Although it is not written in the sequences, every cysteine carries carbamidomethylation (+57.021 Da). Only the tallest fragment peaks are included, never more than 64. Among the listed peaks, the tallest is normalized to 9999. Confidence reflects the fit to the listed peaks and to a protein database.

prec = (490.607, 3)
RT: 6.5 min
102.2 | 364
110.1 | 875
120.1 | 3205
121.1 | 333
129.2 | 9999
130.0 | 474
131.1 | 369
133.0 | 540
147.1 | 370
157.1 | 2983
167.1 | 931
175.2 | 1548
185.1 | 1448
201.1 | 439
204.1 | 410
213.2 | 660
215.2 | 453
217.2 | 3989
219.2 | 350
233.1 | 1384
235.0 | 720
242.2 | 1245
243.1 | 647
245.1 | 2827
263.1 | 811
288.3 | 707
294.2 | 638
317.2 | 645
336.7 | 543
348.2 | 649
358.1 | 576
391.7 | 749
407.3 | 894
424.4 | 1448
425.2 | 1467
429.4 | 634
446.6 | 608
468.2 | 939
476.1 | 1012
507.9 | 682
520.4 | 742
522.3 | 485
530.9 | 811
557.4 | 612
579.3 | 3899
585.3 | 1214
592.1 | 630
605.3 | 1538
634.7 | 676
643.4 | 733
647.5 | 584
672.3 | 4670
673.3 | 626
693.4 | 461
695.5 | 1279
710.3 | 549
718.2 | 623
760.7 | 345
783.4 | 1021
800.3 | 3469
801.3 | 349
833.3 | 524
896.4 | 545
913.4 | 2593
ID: ALKPFLQSCHLR
Conf.: firm, 99%
Runners-up: n/a
Modified residues: only the fixed ones | Calculated monoisotopic mass: 1468.7973 Da | Explained intensity: 41% | Bond coverage: 10 of 11 | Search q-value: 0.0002 | Neutral mass: 1468.799 Da
Ion assignments:
672.3,y5
579.3,y9^2
800.3,y6
120.1,imm(F)
913.4,y7
175.2,y1
425.2,y3
185.1,b2
585.3,y4
783.4,y6-NH3
167.1,b2-H2O
110.1,imm(H)
530.9,y8^2
643.4,y10^2
288.3,y2
213.2,y3^2
673.3,y5 isotope
557.4,b5
896.4,y7-NH3
336.7,y5^2
801.3,y6 isotope

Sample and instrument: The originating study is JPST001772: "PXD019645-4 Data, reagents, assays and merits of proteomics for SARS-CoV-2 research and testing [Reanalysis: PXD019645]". Digestion of the proteins employed trypsin. Instrument used: Orbitrap Fusion Lumos. Fragments were measured at unit resolution, so match them within 0.5 m/z.